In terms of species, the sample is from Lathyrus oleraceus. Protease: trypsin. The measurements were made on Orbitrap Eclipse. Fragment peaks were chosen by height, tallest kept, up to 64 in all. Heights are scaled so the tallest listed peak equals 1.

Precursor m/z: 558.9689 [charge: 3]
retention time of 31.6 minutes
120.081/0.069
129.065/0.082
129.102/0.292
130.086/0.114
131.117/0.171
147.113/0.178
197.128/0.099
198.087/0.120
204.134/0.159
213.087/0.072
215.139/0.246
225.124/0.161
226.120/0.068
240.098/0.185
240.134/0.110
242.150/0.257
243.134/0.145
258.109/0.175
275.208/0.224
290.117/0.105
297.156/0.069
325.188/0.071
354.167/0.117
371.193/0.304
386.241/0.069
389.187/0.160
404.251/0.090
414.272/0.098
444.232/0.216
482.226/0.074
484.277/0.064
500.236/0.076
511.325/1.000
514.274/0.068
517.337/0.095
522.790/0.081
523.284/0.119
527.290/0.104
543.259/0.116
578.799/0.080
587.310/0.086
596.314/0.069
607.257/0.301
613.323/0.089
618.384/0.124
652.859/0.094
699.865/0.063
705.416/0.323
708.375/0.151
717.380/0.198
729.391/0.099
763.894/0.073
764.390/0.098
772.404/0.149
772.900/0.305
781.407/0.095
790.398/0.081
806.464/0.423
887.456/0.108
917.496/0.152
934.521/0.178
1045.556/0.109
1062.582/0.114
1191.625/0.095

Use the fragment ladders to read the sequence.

Converting the precursor at m/z 558.9689 (3+) to neutral mass gives 1673.885 Da.

We read the y series from the C-terminus, starting from water plus a proton (19.018):
y1 147.113: +128.095 = K
y2 275.208: +128.095 = K
y3 404.251: +129.043 = E
y4 517.337: +113.086 = L/I
y5 618.384: +101.047 = T
y6 705.416: +87.032 = S
y7 806.464: +101.048 = T
y8 934.521: +128.057 = Q
y9 1062.582: +128.061 = Q
y10 1191.625: +129.043 = E
Delta mass, final y ion to intact peptide (MH+): 483.27 = a gap (residues unknown)

The b ions, taken from the N-terminus, build up from a proton (1.007):
b2 242.150: +241.143 = maybe L/I + Q; order not shown
b3 371.193: +129.043 = E
b4 484.277: +113.084 = L/I
b5 613.323: +129.046 = E

Partial sequence: (241.143 Da)ELEQQTSTLEKK. Each L may be isoleucine.

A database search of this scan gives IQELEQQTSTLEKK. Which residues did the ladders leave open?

Gap 241.143 -> IQ (241.143)
Peptide mass: 1673.884 Da (calculated).

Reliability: 0.99
Assigned peaks: 129.102 = y1-H2O | 130.086 = y1-NH3 | 147.113 = y1 | 197.128 = internal TL-H2O | 215.139 = internal TL | 225.124 = b2-NH3 | 240.098 = internal QE-H2O | 242.150 = b2 | 243.134 = internal EL | 258.109 = internal QE | 275.208 = y2 | 354.167 = b3-NH3 | 371.193 = b3 | 386.241 = y3-H2O | 404.251 = y3 | 484.277 = b4 | 500.236 = internal QELE | 517.337 = y4 | 522.790 = y9-H2O 2+ | 523.284 = y9-NH3 2+ | 587.310 = y10-H2O 2+ | 596.314 = y10 2+ | 613.323 = b5 | 618.384 = y5 | 652.859 = y11 2+ | 705.416 = y6 | 708.375 = y12-H2O 2+ | 717.380 = y12 2+ | 772.404 = y13-H2O 2+ | 772.900 = y13-NH3 2+ | 781.407 = y13 2+ | 806.464 = y7 | 917.496 = y8-NH3 | 934.521 = y8 | 1045.556 = y9-NH3 | 1062.582 = y9 | 1191.625 = y10